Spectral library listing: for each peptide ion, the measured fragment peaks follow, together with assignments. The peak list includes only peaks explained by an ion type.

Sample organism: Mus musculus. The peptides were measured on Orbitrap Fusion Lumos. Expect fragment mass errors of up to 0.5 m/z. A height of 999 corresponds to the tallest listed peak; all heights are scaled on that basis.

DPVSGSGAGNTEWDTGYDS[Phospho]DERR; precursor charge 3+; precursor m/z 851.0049
136.09 999 Y immonium
159.07 209 W immonium
175.07 451 y1+
185.08 630 a2+
213.10 580 b2+
294.17 200 b3-H2O+
312.15 347 b3+
331.22 206 y2+
381.15 116 b4-H2O+
399.28 162 b4+
428.26 618 a5+
460.30 253 y3+
540.75 354 y9-H3PO4++
543.30 96 b6+
644.33 167 y5-H3PO4+
892.35 334 y15-H3PO4++
956.15 305 y17-H3PO4++
1028.20 396 y19-H3PO4++
1071.70 801 y20-H3PO4++
1072.43 282 b12+
Confidence: confident, 98%

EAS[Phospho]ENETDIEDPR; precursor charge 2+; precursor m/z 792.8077
173.01 48 a2+
175.04 114 y1+
183.07 47 b2-H2O+
201.09 44 b2+
270.16 58 b3-H3PO4+
272.10 999 y2+
629.24 81 y5+
726.33 42 y6-H2O+
845.39 104 y7+
974.47 41 y8+
Confidence: probable, 95%

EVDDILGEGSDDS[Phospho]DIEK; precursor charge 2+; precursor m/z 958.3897
129.17 123 y1-H2O+
147.09 129 y1+
201.17 953 a2+
211.12 398 b2-H2O+
229.17 394 b2+
258.21 224 y2-H2O+
276.21 207 y2+
316.20 168 a3+
326.20 551 b3-H2O+
344.19 418 b3+
389.26 287 y3+
441.18 812 b4-H2O+
442.16 135 b4-H2O+ iso1
459.18 666 b4+
460.19 139 b4+ iso1
504.29 191 y4+
544.32 285 a5+
554.24 138 b5-H2O+
572.32 163 b5+
573.32 347 y5-H3PO4+
654.27 110 y5-NH3+
688.35 506 y6-H3PO4+
689.33 148 y6-H3PO4+ iso1
803.38 173 y7-H3PO4+
890.40 199 y8-H3PO4+
947.48 686 y9-H3PO4+
948.52 215 y9-H3PO4+ iso1
1045.37 92 y9+
1076.47 167 y10-H3PO4+
1133.50 999 y11-H3PO4+
1134.49 394 y11-H3PO4+ iso1
1231.42 117 y11+
1246.54 459 y12-H3PO4+
1247.56 247 y12-H3PO4+ iso1
Confidence: confident, 98%